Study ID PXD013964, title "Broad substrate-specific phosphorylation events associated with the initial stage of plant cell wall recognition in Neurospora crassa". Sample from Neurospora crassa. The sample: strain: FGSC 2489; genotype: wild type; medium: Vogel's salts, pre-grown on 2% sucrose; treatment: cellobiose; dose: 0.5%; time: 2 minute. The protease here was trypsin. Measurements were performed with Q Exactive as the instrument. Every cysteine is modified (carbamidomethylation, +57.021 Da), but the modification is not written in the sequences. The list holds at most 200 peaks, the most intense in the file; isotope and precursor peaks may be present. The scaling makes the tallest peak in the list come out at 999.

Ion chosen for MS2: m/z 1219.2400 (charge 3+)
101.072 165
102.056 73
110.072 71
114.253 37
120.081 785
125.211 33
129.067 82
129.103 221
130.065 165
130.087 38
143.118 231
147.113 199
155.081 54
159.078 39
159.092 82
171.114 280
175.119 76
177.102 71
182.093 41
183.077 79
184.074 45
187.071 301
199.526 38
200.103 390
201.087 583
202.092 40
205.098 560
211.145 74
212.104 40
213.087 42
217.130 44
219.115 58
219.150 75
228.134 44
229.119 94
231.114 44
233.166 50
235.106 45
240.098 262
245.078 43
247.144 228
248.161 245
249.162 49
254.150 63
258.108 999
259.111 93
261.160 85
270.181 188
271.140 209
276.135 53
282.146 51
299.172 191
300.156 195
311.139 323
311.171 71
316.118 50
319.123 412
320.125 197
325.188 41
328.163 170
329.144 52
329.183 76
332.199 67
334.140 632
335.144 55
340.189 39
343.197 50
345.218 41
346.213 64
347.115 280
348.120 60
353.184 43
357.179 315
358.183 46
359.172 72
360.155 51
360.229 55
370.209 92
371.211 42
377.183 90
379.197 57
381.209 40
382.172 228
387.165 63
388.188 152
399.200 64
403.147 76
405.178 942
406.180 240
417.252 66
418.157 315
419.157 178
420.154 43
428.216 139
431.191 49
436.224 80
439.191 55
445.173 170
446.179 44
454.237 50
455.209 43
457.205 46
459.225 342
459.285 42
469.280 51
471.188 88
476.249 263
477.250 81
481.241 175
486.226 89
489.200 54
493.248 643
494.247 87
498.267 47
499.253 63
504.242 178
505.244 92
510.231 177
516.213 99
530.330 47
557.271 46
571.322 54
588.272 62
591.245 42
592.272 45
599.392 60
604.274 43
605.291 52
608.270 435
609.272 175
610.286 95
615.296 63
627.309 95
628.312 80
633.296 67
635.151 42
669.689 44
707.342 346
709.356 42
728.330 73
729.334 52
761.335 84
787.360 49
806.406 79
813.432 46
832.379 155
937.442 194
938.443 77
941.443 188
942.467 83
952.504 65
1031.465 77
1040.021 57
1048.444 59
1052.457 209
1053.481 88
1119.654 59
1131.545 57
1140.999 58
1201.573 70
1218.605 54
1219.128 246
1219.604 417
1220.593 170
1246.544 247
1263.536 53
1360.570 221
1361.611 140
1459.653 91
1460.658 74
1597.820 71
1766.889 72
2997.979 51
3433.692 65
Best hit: FGEAVEQAQAVVFLASDEASFVNGHDMVVDGGMTK
Est. probability: 99%
Mods: none
Formula: C159H243N41O54S2
Theoretical neutral mass: 3654.6970 Da
Precursor mass error: +0.3 ppm
Backbone bonds with an ion: 22 of 34
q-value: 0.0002
Precursor neutral mass: 3654.698 Da
Marked peaks:
  147.113 y1
  248.161 y2
  379.197 y3
  436.224 y4
  493.248 y5
  608.270 y6
  707.342 y7
  806.406 y8
  937.442 y9
  1052.457 y10
  1246.544 y12
  1360.570 y13
  1459.653 y14
  1048.444 y20^2
  205.098 b2
  334.140 b3
  405.178 b4
  504.242 b5
  633.296 b6
  761.335 b7
  832.379 b8
  1031.465 b10
  129.103 y1-18
  130.087 y1-17
  591.245 y6-17
  387.165 b4-18
  486.226 b5-18
  177.102 a2
  377.183 a4
  476.249 a5
  605.291 a6
  240.098 int(GEA-18)
  258.108 int(GEA)
  270.181 int(AVV)
  271.140 int(AQA)
  282.146 int(EAV-18)
  299.172 int(QAV)
  300.156 int(EAV)
  328.163 int(QAQ)
  329.144 int(EQA)
  332.199 int(FLA)
  346.213 int(VVF)
  357.179 int(VEQ)
  360.229 int(VFL)
  370.209 int(AQAV)
  399.200 int(QAQA)
  403.147 int(ASDE)
  417.252 int(AVVF)
  428.216 int(AVEQ)
  457.205 int(EQAQ)
  101.072 Q immonium
  102.056 E immonium
  110.072 H immonium
  120.081 F immonium
  249.162 y2+i
  259.111 int(GEA)+i
  335.144 b3+i
  358.183 int(VEQ)+i
  371.211 int(AQAV)+i
  406.180 b4+i
  477.250 a5+i
  494.247 y5+i
  505.244 b5+i
  609.272 y6+i
  938.443 y9+i
  1460.658 y14+i